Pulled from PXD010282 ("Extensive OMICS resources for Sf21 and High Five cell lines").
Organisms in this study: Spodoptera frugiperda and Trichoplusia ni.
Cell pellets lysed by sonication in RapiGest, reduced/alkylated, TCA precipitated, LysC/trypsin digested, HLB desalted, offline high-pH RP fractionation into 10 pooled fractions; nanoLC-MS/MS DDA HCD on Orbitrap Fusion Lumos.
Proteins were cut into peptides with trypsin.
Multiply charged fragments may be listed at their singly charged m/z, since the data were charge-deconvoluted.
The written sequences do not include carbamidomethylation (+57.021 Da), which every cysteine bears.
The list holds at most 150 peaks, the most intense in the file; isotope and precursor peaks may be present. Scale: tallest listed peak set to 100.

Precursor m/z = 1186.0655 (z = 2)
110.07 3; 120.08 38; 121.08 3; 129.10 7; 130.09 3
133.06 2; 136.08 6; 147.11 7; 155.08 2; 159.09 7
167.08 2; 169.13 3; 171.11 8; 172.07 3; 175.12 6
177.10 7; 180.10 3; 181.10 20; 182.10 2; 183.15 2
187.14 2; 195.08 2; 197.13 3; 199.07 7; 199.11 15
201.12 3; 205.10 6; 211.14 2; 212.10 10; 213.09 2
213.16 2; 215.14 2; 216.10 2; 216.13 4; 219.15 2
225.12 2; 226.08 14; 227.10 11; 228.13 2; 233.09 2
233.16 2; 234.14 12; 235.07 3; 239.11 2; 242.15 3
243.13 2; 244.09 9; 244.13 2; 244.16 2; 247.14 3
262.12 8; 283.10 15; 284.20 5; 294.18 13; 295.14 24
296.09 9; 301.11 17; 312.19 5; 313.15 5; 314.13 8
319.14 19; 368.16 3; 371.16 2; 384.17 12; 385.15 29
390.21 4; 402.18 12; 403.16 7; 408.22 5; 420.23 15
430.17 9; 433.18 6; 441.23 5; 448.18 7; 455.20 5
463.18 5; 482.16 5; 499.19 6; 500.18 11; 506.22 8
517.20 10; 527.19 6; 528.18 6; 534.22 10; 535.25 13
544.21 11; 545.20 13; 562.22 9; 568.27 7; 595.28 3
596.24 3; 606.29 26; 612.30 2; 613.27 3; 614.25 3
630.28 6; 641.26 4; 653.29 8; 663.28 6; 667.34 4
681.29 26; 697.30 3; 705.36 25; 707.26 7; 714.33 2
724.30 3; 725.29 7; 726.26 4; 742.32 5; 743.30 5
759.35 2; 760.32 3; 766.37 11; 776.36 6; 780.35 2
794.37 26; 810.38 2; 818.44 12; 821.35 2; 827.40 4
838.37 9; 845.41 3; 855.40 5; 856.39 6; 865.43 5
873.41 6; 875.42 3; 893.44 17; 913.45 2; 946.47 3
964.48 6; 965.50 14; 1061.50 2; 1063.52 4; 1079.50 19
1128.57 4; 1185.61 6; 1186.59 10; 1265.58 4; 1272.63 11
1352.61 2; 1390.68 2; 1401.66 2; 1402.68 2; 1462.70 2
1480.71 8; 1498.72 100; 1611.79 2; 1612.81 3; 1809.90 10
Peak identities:
F immonium	120.08
F immonium 13C	121.08
y1-H2O	129.10
y1-NH3	130.09
Y immonium	136.08
y1	147.11
W immonium	159.09
internal-VA	171.11
internal-NG	172.07
internal-GF-CO	177.10
internal-PT-H2O	181.10
internal-PT-H2O 13C	182.10
internal-IP-CO	183.15
internal-TI-CO	187.14
internal-TI-H2O	197.13
internal-PT	199.11
internal-GF	205.10
internal-IP	211.14
internal-NP	212.10
internal-IV	213.16
internal-TI	215.14
a2	216.10
y2-H2O	216.13
b2-H2O	226.08
internal-PE	227.10
y2	234.14
b2	244.09
internal-FN	262.12
b3-H2O	283.10
internal-IVA	284.20
internal-PTI-H2O	294.18
internal-NPT-H2O	295.14
b3	301.11
internal-PTI	312.19
internal-NPT	313.15
internal-PES	314.13
internal-NGF	319.14
internal-GYF	368.16
internal-PESG	371.16
b4-H2O	430.17
internal-NGFN	433.18
internal-TIPE	441.23
b4	448.18
internal-PESGY	534.22
y4	535.25
b5-H2O	544.21
b5-NH3	545.20
b5	562.22
y5	606.29
internal-PESGYF	681.29
y6	705.36
b7-H2O	742.32
b7-NH3	743.30
b7	760.32
y7	818.44
a8	845.41
b8-H2O	855.40
b8-NH3	856.39
b8	873.41
y8	965.50
y9	1128.57
y11	1272.63
y12	1401.66
y12 13C	1402.68
y13-H2O	1480.71
y13	1498.72
y14	1611.79
y14 13C	1612.81
y16	1809.90
Best match: ENGFNPTIPESGYFIVADWSK
Certainty: 0.99
Other possibilities: none in contention
Precursor mass error: -0.2 ppm | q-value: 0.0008